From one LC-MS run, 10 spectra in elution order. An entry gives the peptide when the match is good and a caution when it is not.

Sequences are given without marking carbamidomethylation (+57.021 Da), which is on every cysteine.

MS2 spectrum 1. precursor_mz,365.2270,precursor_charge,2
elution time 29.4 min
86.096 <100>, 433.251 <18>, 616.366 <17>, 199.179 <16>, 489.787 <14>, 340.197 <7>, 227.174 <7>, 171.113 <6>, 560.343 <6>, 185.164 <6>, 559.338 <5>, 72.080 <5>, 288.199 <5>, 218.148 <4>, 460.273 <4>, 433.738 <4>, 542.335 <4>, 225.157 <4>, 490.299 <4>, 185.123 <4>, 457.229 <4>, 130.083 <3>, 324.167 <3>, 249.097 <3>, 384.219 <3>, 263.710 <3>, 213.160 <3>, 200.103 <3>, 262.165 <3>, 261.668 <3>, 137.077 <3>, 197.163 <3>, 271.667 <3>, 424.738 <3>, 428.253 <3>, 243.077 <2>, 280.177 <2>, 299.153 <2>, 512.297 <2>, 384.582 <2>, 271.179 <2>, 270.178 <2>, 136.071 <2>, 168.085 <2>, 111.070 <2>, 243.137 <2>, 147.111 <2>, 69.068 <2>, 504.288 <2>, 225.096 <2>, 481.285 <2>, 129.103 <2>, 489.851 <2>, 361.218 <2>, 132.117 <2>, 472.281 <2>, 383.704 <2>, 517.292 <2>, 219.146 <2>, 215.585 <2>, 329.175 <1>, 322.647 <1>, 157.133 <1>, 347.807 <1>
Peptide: IGVLEAK
Estimated probability: 0.55
Fragment ions:
y1: 147.11
y2: 218.15
y4: 460.27
y5: 559.34
y5++: 280.18
y6: 616.37
b2: 171.11
b3: 270.18
b5: 512.30
y1-NH3: 130.08
y3-H2O: 329.18
y5-NH3++: 271.67
imm V: 72.08
imm L/I: 86.10

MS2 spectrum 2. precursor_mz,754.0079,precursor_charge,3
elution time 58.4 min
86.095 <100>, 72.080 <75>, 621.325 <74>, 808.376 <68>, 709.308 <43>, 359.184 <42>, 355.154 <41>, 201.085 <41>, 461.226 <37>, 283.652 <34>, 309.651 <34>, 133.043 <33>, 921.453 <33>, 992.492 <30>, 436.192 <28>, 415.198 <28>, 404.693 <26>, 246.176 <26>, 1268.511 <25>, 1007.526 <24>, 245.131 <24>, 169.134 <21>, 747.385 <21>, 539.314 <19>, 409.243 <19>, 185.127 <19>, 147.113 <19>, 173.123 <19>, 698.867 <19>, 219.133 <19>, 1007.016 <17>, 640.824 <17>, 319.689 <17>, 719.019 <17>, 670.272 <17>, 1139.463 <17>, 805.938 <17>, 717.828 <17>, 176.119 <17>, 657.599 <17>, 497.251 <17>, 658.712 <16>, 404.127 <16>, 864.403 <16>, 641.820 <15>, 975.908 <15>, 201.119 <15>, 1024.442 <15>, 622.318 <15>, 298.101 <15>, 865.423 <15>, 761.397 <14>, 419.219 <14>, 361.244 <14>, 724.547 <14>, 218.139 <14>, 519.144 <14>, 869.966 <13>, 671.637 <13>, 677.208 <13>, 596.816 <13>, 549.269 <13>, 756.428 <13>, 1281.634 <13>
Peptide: [+27.9949]-HAAQLCVLAEDCDQPDYVK
Estimated probability: 0.60
Fragment ions:
y1: 147.11
y3: 409.24
y5: 621.33
y7: 864.40
y8: 1024.44
y9: 1139.46
y10: 1268.51
y11++: 670.27
b4: 436.19
b5: 549.27
b6: 709.31
b6++: 355.15
b7: 808.38
b7++: 404.69
b8: 921.45
b8++: 461.23
b9: 992.49
LA internal: 185.13
AE internal: 201.09
imm V: 72.08
imm L/I: 86.10
imm C(cam): 133.04

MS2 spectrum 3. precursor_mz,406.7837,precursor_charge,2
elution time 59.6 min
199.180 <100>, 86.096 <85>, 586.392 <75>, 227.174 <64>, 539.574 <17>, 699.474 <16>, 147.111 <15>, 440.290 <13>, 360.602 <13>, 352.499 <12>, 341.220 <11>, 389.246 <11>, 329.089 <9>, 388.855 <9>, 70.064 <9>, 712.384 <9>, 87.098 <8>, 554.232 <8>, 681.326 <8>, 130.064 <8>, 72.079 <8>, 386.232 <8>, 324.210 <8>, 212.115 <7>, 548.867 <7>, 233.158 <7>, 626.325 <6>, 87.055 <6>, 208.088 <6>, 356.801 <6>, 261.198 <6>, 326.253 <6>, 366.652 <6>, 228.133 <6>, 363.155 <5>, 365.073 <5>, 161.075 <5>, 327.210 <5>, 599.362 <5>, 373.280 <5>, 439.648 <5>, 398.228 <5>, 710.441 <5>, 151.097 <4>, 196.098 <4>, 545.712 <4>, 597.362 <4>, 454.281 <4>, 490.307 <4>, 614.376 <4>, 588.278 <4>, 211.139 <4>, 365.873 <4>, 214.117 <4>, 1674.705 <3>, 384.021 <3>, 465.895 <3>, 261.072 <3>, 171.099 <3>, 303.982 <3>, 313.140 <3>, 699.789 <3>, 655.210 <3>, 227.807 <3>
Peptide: none found

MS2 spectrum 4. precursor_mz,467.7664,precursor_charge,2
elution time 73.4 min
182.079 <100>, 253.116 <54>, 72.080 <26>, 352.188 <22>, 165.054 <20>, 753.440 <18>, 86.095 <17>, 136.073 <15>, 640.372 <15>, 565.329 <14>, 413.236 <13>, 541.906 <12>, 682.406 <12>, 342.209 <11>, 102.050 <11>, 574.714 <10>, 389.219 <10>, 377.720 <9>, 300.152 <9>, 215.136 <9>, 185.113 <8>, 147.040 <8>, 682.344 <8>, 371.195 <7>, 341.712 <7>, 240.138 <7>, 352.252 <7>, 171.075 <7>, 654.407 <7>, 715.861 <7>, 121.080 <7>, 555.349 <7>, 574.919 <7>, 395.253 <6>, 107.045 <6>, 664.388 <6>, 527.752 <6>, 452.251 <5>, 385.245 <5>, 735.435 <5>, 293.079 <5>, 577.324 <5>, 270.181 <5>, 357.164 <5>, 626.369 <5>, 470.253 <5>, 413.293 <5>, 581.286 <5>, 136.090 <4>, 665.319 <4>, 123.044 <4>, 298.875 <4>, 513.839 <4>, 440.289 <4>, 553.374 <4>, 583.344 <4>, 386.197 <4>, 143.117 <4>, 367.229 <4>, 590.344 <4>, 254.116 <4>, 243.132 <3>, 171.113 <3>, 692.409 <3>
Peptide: ELGIGIVAY
Estimated probability: 0.99
Fragment ions:
y1: 182.08
y2: 253.12
y3: 352.19
y7: 692.41
b2: 243.13
b3: 300.15
b4: 413.24
b5: 470.25
b6: 583.34
b7: 682.41
b8: 753.44
b5-H2O: 452.25
b6-H2O: 565.33
b7-H2O: 664.39
b8-H2O: 735.44
a2: 215.14
a6: 555.35
LG-CO internal: 143.12
LG internal: 171.11
GIV internal: 270.18
imm V: 72.08
imm L/I: 86.10
imm Y: 136.07

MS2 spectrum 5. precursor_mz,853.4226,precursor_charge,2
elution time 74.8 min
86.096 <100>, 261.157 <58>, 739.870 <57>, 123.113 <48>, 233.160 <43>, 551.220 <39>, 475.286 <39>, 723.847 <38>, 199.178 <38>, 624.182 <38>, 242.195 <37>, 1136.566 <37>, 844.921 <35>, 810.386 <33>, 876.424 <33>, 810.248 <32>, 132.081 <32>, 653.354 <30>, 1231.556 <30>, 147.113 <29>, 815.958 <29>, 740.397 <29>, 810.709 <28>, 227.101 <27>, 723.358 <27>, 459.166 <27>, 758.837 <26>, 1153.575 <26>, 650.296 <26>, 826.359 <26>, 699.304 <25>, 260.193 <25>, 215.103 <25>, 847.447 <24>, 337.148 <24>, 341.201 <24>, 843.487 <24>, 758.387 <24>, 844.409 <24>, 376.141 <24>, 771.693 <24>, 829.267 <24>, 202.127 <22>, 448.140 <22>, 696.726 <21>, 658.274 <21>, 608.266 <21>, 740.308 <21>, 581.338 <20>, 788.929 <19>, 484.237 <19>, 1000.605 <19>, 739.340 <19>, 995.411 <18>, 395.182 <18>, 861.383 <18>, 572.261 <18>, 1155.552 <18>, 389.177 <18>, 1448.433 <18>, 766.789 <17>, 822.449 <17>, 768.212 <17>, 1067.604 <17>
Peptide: none found

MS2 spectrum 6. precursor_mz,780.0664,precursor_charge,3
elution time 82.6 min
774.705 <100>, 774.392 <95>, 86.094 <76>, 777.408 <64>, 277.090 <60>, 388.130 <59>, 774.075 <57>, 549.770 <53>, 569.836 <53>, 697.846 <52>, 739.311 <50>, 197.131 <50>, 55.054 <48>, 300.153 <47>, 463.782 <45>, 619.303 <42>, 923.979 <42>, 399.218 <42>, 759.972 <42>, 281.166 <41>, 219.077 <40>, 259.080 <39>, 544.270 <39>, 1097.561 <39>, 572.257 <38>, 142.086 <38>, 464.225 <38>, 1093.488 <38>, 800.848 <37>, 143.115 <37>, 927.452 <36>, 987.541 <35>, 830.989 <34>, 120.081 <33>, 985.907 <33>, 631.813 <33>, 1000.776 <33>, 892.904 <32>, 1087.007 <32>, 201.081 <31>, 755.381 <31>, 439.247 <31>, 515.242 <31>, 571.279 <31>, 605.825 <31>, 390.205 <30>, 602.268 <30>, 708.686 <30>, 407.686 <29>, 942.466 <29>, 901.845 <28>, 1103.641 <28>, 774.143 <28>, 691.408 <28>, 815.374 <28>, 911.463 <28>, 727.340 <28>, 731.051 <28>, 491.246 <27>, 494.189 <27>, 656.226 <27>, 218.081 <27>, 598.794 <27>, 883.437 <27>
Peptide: ESFQN[+0.9840]GTLHLIGLLSDGGVHSR
Estimated probability: 0.55
Fragment ions:
y7: 727.34
y8++: 407.69
y9: 927.45
y9++: 464.23
y11: 1097.56
y12++: 605.83
y18++: 923.98
b13-NH3++: 697.85
b17-H2O++: 883.44
parent-NH3+++: 774.39
imm L/I: 86.09
imm F: 120.08

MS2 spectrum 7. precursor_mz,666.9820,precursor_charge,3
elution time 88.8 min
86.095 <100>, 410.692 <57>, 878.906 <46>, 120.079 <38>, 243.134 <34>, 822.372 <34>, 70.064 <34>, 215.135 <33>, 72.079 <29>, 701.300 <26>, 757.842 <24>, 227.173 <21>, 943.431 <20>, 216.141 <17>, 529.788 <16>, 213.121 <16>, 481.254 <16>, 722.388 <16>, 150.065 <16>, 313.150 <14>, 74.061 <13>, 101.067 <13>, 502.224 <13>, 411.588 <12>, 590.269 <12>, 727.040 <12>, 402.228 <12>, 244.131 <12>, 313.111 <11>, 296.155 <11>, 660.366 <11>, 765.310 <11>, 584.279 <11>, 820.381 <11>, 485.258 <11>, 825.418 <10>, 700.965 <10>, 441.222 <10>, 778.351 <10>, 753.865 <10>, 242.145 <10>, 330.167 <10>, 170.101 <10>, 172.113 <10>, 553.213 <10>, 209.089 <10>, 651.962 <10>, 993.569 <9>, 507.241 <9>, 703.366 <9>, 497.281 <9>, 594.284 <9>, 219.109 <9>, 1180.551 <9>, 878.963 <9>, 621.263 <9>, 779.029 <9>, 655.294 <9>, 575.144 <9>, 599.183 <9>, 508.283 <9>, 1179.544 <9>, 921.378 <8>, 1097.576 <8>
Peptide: LEIELAEVEMPGLMSCR plus a sodium ion in place of a proton (+21.982 Da), site not determined
Estimated probability: 0.90
Fragment ions:
y4: 553.21
y7: 820.38
y7++: 410.69
y10++: 590.27
y12++: 701.30
y13++: 757.84
y14++: 822.37
y15++: 878.91
y16++: 943.43
b2: 243.13
b4: 485.26
b10: 1179.54
a2: 215.14
imm P: 70.06
imm V: 72.08
imm L/I: 86.10
b10 iso1: 1180.55

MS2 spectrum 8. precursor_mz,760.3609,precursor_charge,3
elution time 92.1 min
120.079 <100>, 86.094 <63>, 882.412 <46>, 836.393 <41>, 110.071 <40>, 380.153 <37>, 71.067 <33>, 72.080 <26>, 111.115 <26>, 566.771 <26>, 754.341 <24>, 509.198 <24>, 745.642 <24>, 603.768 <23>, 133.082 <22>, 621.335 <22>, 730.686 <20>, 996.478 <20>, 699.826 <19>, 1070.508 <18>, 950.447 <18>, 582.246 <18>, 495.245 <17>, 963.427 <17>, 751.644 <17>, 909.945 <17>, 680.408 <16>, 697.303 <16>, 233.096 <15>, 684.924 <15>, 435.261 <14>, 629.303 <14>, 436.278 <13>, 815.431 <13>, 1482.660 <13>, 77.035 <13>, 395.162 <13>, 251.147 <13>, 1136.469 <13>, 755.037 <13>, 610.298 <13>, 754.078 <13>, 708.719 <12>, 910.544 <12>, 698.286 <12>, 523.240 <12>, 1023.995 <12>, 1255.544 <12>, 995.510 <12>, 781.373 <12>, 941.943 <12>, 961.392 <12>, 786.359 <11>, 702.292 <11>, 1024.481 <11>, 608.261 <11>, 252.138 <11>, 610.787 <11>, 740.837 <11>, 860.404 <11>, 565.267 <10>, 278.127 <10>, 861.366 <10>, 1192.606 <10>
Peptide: [+27.9949]-GFFEVTHDVSHLTCADFLR
Estimated probability: 0.90
Fragment ions:
y5: 621.34
y6: 781.37
y7: 882.41
y8: 995.51
y9++: 566.77
y10++: 610.30
y14++: 836.39
y16++: 950.45
y17++: 1024.00
b2: 233.10
b4: 509.20
b5: 608.26
b8: 961.39
y16-NH3++: 941.94
b13-H2O++: 740.84
parent-H2O+++: 754.34
HL internal: 251.15
imm V: 72.08
imm L/I: 86.09
imm H: 110.07
imm F: 120.08

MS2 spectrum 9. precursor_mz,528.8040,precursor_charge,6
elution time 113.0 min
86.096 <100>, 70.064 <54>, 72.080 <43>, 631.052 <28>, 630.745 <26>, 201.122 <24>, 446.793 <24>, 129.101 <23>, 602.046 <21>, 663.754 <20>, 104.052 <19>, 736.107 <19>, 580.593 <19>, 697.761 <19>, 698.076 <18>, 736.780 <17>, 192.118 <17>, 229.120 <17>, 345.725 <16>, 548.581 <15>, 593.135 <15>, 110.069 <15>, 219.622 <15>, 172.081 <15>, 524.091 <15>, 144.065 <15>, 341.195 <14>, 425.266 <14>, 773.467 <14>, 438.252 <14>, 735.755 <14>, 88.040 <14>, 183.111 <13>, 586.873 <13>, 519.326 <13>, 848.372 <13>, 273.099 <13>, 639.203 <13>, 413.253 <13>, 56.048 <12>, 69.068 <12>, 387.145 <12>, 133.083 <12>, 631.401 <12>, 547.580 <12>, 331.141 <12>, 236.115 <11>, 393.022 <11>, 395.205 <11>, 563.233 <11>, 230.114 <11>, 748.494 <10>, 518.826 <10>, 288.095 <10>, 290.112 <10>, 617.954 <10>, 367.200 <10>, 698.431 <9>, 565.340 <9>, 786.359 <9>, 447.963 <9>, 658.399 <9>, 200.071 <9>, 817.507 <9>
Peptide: AAMGTMDGIIDTVSAVHPLLPLIGLLKPHGK isolated at M+2
Estimated probability: 0.35
Fragment ions:
y3: 341.20
y4: 438.25
y8++: 425.27
y11++: 586.87
y14++: 748.49
y19+++: 663.75
y22+++: 773.47
b4: 331.14
b6: 563.23
b9: 848.37
y1-H2O: 129.10
SAVH internal: 395.21
imm P: 70.06
imm V: 72.08
imm L/I: 86.10
imm D: 88.04
imm M: 104.05
imm H: 110.07

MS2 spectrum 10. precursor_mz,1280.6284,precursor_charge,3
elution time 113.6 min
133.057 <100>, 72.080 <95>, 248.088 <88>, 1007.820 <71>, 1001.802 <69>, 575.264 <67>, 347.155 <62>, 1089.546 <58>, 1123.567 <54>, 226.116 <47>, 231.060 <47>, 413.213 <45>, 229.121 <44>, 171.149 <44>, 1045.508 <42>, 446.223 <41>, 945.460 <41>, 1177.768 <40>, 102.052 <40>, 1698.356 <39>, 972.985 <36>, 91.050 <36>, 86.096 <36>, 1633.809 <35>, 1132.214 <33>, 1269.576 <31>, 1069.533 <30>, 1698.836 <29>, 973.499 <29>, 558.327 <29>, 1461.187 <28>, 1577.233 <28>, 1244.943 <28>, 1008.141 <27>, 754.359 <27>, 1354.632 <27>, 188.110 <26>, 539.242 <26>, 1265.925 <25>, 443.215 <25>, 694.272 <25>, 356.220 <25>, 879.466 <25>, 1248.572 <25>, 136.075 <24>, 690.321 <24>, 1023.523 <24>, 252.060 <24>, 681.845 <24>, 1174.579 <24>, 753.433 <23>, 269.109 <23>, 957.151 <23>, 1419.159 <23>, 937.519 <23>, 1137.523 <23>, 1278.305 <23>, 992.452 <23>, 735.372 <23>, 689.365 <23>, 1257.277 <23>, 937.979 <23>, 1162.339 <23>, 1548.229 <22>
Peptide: SDVPQGGLANVAATVMNLHGLEAPSN[+0.9840]YETTLIEVVDN
Estimated probability: 0.65
Could also be: SDVPQGGLANVAATVMNLHGLEAPSNYETTLIEVVDN isolated at M+1, probability 0.10
Fragment ions for the leading candidate:
y2: 248.09
y3: 347.16
y4: 446.22
y5: 575.26
b8: 754.36
b21++: 1023.52
b23++: 1123.57
b27++: 1354.63
b28++: 1419.16
y2-NH3: 231.06
b29-NH3++: 1461.19
LIE internal: 356.22
EVVD internal: 443.22
imm V: 72.08
imm L/I: 86.10
imm Y: 136.08

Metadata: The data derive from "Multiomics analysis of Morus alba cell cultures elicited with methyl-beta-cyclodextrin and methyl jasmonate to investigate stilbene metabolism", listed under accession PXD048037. Material from Morus alba was analysed. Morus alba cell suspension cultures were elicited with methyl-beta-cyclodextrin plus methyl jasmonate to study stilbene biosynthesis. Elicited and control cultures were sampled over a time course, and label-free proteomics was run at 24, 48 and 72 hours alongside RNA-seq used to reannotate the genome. Proteolysis was carried out with trypsin. The peptide ions were fragmented by CID; the mass spectrometer was 6550 iFunnel Q-TOF LC/MS.